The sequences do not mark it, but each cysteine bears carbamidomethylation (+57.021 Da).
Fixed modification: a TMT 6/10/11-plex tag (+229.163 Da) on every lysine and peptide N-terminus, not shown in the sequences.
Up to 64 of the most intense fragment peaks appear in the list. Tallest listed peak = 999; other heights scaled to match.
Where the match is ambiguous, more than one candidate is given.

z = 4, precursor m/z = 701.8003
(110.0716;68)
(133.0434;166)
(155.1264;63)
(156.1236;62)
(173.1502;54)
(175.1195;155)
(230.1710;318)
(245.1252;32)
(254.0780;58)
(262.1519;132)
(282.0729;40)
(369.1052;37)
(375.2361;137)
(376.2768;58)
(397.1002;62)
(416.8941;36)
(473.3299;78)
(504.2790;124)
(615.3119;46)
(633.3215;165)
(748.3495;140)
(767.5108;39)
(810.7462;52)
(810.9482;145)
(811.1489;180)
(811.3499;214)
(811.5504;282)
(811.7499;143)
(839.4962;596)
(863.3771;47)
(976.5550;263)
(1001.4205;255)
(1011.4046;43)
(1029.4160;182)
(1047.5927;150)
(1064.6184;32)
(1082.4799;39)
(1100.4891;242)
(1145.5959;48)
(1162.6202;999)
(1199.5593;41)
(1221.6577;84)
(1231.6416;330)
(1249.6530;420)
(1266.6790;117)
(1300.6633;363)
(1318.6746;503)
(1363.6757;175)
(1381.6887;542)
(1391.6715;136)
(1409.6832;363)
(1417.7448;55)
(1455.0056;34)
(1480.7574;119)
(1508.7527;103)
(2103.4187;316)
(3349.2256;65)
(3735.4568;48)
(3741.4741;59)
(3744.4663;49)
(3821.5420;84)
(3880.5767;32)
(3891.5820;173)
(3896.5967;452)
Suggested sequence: RLPQDHADSCVVS[Phospho]S[Phospho]DDEELSR 0.99
Calculated monoisotopic mass: 2803.1724 Da
Mass error: -0.1 ppm
Backbone bonds with an ion: 14 of 20
Protein: E3 ubiquitin-protein ligase RNF4 (RNF4, P78317)
Taxon: Homo sapiens
Identified fragments: 1162.6202 b8 | 839.4962 b5 | 1381.6887 a10 | 1249.6530 b9 | 1409.6832 b10 | 1231.6416 b9-H2O | 230.1710 whole tag | 976.5550 b6 | 133.0434 immonium C(cam) | 633.3215 y5 | 175.1195 y1 | 1047.5927 b7 | 748.3495 y6 | 375.2361 y3 | 1391.6715 b10-H2O | 262.1519 y2 | 504.2790 y4 | 1480.7574 a11 | 1508.7527 b11 | 1221.6577 a9 | 110.0716 immonium H | 1145.5959 b8-NH3 | 863.3771 y7 | 615.3119 y5-H2O | 245.1252 y2-NH3

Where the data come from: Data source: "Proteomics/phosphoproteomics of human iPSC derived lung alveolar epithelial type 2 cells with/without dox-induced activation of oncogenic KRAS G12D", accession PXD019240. Sample source (organism): Homo sapiens. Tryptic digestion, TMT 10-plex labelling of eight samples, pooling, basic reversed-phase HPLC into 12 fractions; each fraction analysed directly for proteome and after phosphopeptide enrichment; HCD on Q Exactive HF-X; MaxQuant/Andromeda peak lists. Recorded for this sample: strain: iPSC line with NKX2-1 GFP and SFTPC tdTomato reporters; material: iPSC-derived alveolar epithelial type 2 cells; genotype: doxycycline-inducible KRAS G12D in AAVS1; extract: phosphopeptide enrichment; tmt mix: doxycycline vs vehicle. Digested with trypsin. Mass spectrometer used: Q Exactive HF-X. These are deconvoluted peaks, so an ion of higher charge, the precursor included, can appear at its 1+ m/z.